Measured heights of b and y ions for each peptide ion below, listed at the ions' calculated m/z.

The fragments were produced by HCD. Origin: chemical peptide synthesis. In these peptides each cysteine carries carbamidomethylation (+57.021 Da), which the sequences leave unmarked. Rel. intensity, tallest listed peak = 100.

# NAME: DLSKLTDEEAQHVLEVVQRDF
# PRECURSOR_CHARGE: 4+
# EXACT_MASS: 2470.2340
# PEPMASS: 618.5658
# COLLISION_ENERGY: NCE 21
166.086 / 18 <y1>
229.118 / 19 <b2>
281.113 / 3 <y2>
283.140 / 10 <y4 2+>
332.674 / 30 <y5 2+>
382.208 / 15 <y6 2+>
437.214 / 12 <y3>
446.730 / 4 <y7 2+>
489.576 / 4 <b13 3+>
516.248 / 5 <b9 2+>
527.270 / 3 <b14 3+>
565.273 / 93 <y4>
570.284 / 13 <b15 3+>
603.307 / 6 <b16 3+>
605.295 / 4 <y15 3+>
636.330 / 10 <b17 3+>
664.341 / 38 <y5>
685.365 / 4 <y11 2+>
720.883 / 10 <y12 2+>
731.050 / 10 <b19 3+>
733.860 / 13 <b13 2+>
748.382 / 61 <y19 3+>
763.410 / 16 <y6>
769.392 / 7 <b20 3+>
773.404 / 3 <b7>
785.405 / 8 <y13 2+>
790.402 / 15 <b14 2+>
854.923 / 100 <b15 2+>
892.452 / 7 <y7>
902.447 / 5 <b8>
904.457 / 82 <b16 2+>

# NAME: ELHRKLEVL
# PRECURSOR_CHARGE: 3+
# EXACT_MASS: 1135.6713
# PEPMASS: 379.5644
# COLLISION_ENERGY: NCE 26
132.102 / 100 <y1>
231.170 / 1 <y2>
243.134 / 2 <b2>
332.698 / 4 <b5 2+>
379.250 / 63 <y6 2+>
389.240 / 3 <b6 2+>
447.780 / 10 <y7 2+>
453.761 / 10 <b7 2+>
503.296 / 17 <b8 2+>
504.322 / 6 <y8 2+>
664.389 / 2 <b5>

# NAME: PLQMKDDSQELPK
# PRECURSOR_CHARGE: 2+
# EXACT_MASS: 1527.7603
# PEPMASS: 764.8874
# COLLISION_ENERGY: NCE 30
147.113 / 10 <y1>
211.144 / 14 <b2>
244.166 / 100 <y2>
339.203 / 41 <b3>
357.250 / 9 <y3>
470.243 / 8 <b4>
586.766 / 7 <b10 2+>
598.338 / 5 <b5>
659.819 / 26 <y11 2+>
701.383 / 15 <y6>
716.361 / 15 <y12 2+>
816.410 / 8 <y7>
828.392 / 8 <b7>
931.437 / 17 <y8>
1059.532 / 20 <y9>
1172.525 / 14 <b10>
1190.572 / 21 <y10>
1285.609 / 39 <b11>
1318.631 / 7 <y11>
1431.715 / 5 <y12>

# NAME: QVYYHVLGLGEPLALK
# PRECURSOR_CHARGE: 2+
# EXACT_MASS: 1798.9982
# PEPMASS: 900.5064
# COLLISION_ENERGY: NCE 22
147.113 / 17 <y1>
228.134 / 25 <b2>
260.197 / 30 <y2>
331.234 / 18 <y3>
391.198 / 31 <b3>
541.371 / 70 <y5>
554.261 / 19 <b4>
623.880 / 23 <y12 2+>
630.325 / 3 <b11 2+>
691.320 / 34 <b5>
705.411 / 12 <y13 2+>
727.435 / 60 <y7>
735.393 / 4 <b13 2+>
770.912 / 15 <b14 2+>
786.943 / 50 <y14 2+>
790.388 / 68 <b6>
827.454 / 12 <b15 2+>
836.477 / 8 <y15 2+>
840.519 / 18 <y8>
897.540 / 100 <y9>
903.472 / 52 <b7>
960.494 / 12 <b8>
1010.624 / 90 <y10>
1073.578 / 29 <b9>
1109.693 / 38 <y11>
1130.599 / 7 <b10>
1246.752 / 35 <y12>
1259.642 / 26 <b11>
1409.815 / 14 <y13>
1469.779 / 5 <b13>
1540.816 / 7 <b14>
1572.878 / 11 <y14>
1653.900 / 4 <b15>

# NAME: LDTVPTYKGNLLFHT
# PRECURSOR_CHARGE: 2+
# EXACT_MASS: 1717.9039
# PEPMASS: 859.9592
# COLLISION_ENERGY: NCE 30
229.118 / 52 <b2>
257.124 / 40 <y2>
330.166 / 100 <b3>
404.193 / 24 <y3>
645.846 / 63 <y11 2+>
695.380 / 13 <y12 2+>
801.425 / 20 <y7>
929.520 / 19 <y8>
1092.584 / 13 <y9>
1290.684 / 92 <y11>

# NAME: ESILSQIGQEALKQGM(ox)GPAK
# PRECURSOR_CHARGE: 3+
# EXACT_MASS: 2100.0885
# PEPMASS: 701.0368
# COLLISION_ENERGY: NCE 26
147.113 / 1 <y1>
217.082 / 6 <b2>
330.166 / 12 <b3>
372.224 / 1 <y4>
416.721 / 2 <y8 2+>
443.250 / 4 <b4>
473.263 / 1 <y9 2+>
508.781 / 1 <y10 2+>
519.260 / 1 <y5>
530.282 / 1 <b5>
573.303 / 1 <y11 2+>
576.281 / 2 <y6>
637.332 / 3 <y12 2+>
658.341 / 2 <b6>
665.843 / 43 <y13 2+>
704.340 / 3 <y7>
722.385 / 31 <y14 2+>
771.425 / 1 <b7>
786.414 / 25 <y15 2+>
829.930 / 100 <y16 2+>
832.435 / 2 <y8>
886.472 / 48 <y17 2+>
943.014 / 8 <y18 2+>
945.519 / 1 <y9>
986.530 / 2 <y19 2+>
1016.556 / 1 <y10>
1145.598 / 1 <y11>
1330.678 / 1 <y13>

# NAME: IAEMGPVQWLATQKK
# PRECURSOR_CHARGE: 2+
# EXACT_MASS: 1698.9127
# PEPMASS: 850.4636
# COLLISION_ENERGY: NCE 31
147.113 / 25 <y1>
185.128 / 72 <b2>
275.208 / 19 <y2>
314.171 / 100 <b3>
403.266 / 11 <y3>
445.212 / 4 <b4>
502.233 / 12 <b5>
504.314 / 34 <y4>
575.351 / 48 <y5>
599.851 / 34 <y10 2+>
628.362 / 54 <y11 2+>
688.435 / 34 <y6>
693.882 / 53 <y12 2+>
698.354 / 5 <b7>
758.403 / 35 <y13 2+>
793.922 / 33 <y14 2+>
874.515 / 65 <y7>
1002.573 / 45 <y8>
1101.641 / 6 <y9>
1198.694 / 75 <y10>
1255.716 / 100 <y11>
1386.756 / 25 <y12>
1515.799 / 11 <y13>

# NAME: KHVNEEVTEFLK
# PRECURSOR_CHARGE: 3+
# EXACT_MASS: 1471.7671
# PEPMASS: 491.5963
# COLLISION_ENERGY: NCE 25
147.113 / 9 <y1>
240.140 / 3 <b4 2+>
260.197 / 6 <y2>
266.161 / 4 <b2>
304.661 / 9 <b5 2+>
319.181 / 12 <y5 2+>
365.230 / 10 <b3>
368.716 / 8 <y6 2+>
369.182 / 51 <b6 2+>
407.265 / 14 <y3>
418.717 / 19 <b7 2+>
469.241 / 5 <b8 2+>
479.272 / 4 <b4>
497.758 / 1 <y8 2+>
533.762 / 4 <b9 2+>
536.308 / 20 <y4>
554.780 / 3 <y9 2+>
604.314 / 1 <y10 2+>
607.296 / 3 <b10 2+>
608.315 / 9 <b5>
637.356 / 100 <y5>
663.838 / 2 <b11 2+>
672.843 / 3 <y11 2+>
736.424 / 50 <y6>
836.426 / 8 <b7>
865.467 / 12 <y7>
937.474 / 1 <b8>
994.509 / 2 <y8>
1066.516 / 2 <b9>
1108.552 / 1 <y9>
1213.585 / 2 <b10>